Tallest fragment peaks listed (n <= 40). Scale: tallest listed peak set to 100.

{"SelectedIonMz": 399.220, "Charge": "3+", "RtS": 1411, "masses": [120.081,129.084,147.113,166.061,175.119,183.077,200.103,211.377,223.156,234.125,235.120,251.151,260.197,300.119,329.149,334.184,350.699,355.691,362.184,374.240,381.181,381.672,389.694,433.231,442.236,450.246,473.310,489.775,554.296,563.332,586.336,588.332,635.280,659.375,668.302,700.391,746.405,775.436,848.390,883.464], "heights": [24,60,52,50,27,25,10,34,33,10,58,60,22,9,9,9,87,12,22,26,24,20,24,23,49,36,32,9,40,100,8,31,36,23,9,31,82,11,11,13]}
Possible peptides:
1. AQLHSADVNLK (0.99)
Modified residues: none
Molecular formula: C51H86N16O17
Matched intensity: 39%
Bond coverage: 9 of 10
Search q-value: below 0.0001
From protein: LPS export ABC transporter periplasmic protein LptC (BruAb1_0151, Q57FM1)
Position in protein: 150-160
Measured neutral mass: 1194.638 Da
Stretches of unproven order: A1-Q2
Assigned peaks: y7 746.405; y1 147.113; y8^2+ 442.236; y10-NH3^2+ 554.296; b4 450.246; y4 473.310; y5 588.332; y3 374.240; b2-NH3 183.077; y8-H2O^2+ 433.231; y6 659.375; y2 260.197; y8 883.464; b2 200.103; int DVN 329.149; y9-H2O^2+ 489.775

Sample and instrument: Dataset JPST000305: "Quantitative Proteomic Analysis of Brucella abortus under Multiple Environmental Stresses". Material from Brucella abortus was analysed. Sample details: strain: 104-M; material: cells. Cleaved with trypsin. The measurements were made on Q Exactive.